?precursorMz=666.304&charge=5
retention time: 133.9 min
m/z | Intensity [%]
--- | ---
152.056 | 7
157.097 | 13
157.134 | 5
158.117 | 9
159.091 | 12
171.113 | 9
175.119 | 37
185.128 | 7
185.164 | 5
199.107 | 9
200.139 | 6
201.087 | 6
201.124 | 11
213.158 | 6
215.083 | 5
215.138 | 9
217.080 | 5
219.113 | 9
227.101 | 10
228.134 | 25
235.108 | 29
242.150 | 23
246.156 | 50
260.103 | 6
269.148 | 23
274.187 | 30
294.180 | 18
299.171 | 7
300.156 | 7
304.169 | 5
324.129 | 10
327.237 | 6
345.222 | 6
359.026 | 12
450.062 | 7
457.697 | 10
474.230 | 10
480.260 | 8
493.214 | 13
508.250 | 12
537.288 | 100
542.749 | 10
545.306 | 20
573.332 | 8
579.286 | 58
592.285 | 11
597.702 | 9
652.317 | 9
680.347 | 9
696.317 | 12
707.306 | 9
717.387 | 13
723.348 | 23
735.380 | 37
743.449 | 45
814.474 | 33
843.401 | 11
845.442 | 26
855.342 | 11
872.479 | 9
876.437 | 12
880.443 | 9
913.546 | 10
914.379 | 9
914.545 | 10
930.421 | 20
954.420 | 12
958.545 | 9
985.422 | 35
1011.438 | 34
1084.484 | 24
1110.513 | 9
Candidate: DAHPMATMVGVVGAMSAFYHDSTDIADPHQR
ID confidence: 90%
Modified residues: none
Formula: C142H215N41O46S3
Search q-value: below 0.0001
Protein: Citrate synthase (gltA, Q5LRH1)
Interpreted peaks: 175.119 = y1, 228.134 = VGA internal, 269.148 = y4++, 300.156 = DIA internal, 324.129 = b3, 537.288 = y4, 652.317 = y5, 696.317 = y12++, 723.348 = y6, 855.342 = b8, 930.421 = y16++, 954.420 = b9, 1011.438 = b10, 1110.513 = b11
Apparently also in the isolation window: REDSPDVDAVVAGIIADVR, charge 3, m/z 666.35; its peaks: 274.187 = y2, 573.332 = y5, 814.474 = y8, 913.546 = y9, 914.379 = b8, 985.422 = b9, 1084.484 = b10

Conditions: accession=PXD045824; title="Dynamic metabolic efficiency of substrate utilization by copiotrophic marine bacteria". The study covers Alteromonas macleodii and Ruegeria pomeroyi DSS-3. Experimental condition: strain: DSS-3; material: cells; medium: acetate. The protein sample was treated with trypsin for digestion. The mass spectrometer used for acquisition was Orbitrap Fusion.